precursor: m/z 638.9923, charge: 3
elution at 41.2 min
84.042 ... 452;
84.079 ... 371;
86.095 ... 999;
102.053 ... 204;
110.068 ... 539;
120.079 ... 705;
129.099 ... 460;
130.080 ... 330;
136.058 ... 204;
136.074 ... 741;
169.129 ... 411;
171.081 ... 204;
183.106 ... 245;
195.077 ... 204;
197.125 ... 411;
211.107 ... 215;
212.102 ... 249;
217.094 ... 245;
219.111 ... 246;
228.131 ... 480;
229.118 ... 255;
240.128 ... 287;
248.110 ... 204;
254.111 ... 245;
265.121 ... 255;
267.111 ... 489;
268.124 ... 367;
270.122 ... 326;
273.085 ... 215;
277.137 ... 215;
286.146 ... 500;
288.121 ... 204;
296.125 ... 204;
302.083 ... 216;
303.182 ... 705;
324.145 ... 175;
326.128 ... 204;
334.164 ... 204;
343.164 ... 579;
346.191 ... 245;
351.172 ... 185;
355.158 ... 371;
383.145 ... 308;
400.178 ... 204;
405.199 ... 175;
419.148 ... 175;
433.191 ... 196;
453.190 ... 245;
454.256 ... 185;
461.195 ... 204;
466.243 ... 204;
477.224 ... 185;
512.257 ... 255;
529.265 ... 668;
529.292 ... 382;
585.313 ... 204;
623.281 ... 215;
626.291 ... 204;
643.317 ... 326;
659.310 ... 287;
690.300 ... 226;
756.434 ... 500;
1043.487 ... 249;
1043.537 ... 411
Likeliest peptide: LNDLGYPVGTELNPEQR
Est. probability: 90%
Modified residues: none
Elemental formula: C83H131N23O29
Calculated mass: 1913.9483 Da
Precursor error: +3.5 ppm
Explained intensity: 38%
Bonds covered: 6 of 16
Protein match: DNA-directed RNA polymerase subunit alpha (rpoA, A0AB36S1A3)
Neutral mass: 1913.955 Da
Residues whose order the peaks leave open: L1-N2, L4-V8, G9-L12, P14-E15, Q16-R17
Explained peaks:
303.182 y2
529.265 y4
643.317 y5
1043.487 y9
228.131 b2
343.164 b3
286.146 y2-17
512.257 y4-17
626.291 y5-17
211.107 b2-17
326.128 b3-17
659.310 b6-17
288.121 internal GTE
355.158 internal PEQ
400.178 internal NDLG
84.042 imm. E-18
86.095 imm. L/I
102.053 imm. E
136.074 imm. Y

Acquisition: Sample details: organism: Helicobacter pylori. The peptides result from digestion with trypsin.